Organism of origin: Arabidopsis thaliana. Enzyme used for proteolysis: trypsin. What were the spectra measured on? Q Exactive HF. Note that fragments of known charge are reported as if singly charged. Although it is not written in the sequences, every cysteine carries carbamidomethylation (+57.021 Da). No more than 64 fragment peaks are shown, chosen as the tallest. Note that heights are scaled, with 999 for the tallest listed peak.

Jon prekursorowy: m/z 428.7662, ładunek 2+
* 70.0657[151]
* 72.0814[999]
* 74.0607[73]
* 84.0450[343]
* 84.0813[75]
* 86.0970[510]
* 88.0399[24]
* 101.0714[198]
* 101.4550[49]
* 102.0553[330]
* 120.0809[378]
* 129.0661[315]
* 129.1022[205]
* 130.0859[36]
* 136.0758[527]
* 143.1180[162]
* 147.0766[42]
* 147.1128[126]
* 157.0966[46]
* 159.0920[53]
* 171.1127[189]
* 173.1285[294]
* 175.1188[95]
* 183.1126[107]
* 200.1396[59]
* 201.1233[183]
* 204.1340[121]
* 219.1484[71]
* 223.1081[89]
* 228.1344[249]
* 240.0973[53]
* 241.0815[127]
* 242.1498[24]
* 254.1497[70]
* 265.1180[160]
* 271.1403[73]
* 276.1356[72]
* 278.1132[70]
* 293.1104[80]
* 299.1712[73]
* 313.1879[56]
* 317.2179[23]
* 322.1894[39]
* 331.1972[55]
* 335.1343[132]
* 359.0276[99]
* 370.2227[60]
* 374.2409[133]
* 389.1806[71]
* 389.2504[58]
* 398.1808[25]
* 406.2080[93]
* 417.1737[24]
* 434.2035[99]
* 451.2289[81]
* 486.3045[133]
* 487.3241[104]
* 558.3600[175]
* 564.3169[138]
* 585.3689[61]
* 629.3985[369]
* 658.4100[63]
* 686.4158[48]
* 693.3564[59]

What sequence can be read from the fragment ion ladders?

Precursor m/z 428.7662 at 2+ works out to 855.518 Da neutral mass.

y ladder, read from the C-terminal end, beginning with water plus a proton (19.018):
y1 147.1128: +128.0950 = K
y2 204.1340: +57.0212 = G
y3 317.2179: +113.0839 = L/I
y4 374.2409: +57.0230 = G
y5 487.3241: +113.0832 = L/I
y6 558.3600: +71.0359 = A
y7 629.3985: +71.0385 = A
From the end of the y ladder to the whole peptide (MH+): 227.13 = a mass that would fit A + R, or L/I + N, or Q + V

Reading from the N-terminal end, the b series starts at a proton (1.007):
b(n) 129.0661: +128.0588 = a mass that would fit Q, or A + G
b(n) 228.1344: +99.0683 = V
b(n) 299.1712: +71.0368 = A

Partial sequence: <gap 128.0588>VAALGLGK. Leu and Ile weigh the same, so both are written L.

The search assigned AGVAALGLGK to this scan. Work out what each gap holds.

AG weighs 128.059, for the gap of 128.0588.
Calculated mass 855.518 Da; observed 855.518 Da.

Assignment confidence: 0.99
Ions assigned: 72.0814 imm(V), 84.0813 imm(K-NH3), 86.0970 imm(L/I), 101.0714 a2, 129.0661 b2, 129.1022 y1-H2O, 130.0859 y1-NH3, 147.1128 y1, 200.1396 a3, 204.1340 y2, 228.1344 b3, 242.1498 internal VAA, 299.1712 b4, 313.1879 internal AALG, 317.2179 y3, 374.2409 y4, 487.3241 y5, 558.3600 y6, 629.3985 y7